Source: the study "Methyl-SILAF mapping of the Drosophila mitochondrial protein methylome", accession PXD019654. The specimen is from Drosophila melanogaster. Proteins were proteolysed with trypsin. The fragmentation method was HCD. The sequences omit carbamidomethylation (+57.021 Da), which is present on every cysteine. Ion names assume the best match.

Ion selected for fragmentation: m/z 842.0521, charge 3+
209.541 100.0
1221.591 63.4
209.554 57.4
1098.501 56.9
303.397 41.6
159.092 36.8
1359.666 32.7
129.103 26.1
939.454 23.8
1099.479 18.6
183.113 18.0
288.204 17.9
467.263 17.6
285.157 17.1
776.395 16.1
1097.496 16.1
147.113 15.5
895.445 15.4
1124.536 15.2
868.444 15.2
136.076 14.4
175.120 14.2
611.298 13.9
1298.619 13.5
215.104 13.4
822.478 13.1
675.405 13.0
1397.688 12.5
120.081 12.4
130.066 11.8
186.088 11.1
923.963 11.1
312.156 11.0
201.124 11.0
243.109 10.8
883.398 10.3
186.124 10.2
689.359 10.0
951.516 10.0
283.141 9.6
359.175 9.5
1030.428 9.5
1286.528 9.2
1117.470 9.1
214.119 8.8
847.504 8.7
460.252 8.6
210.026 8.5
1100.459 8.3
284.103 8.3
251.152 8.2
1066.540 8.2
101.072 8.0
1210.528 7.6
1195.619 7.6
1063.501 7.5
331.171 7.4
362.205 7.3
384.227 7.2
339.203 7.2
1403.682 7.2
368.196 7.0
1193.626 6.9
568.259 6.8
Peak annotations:
175.12 y(1) +R
460.25 y(4) +VGE
689.36 y(6) +TQ
776.40 y(7) +S
939.45 y(8) +Y
1124.54 y(10) +GQ
1221.59 y(11) +P
611.30 y(11)++
568.26 b(5)
883.40 b(8) +DSI
1030.43 b(9) +M[+15.9949]
1117.47 b(10) +S
283.14 PGQ internal
285.16 QVG internal
101.07 imm(Q)
136.08 imm(Y)
159.09 imm(W)
Peptide call: MADLHDSIM[+15.9949]SWPGQYSTQVGER
Estimated probability: 0.99
Calculated monoisotopic mass: 2523.1159 Da; Matched intensity: 27%; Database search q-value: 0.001; Neutral mass: 2523.134 Da; Residues the ladder does not order: M1-H5, D6-I8, G13-Q14, T17-Q18, V19-E21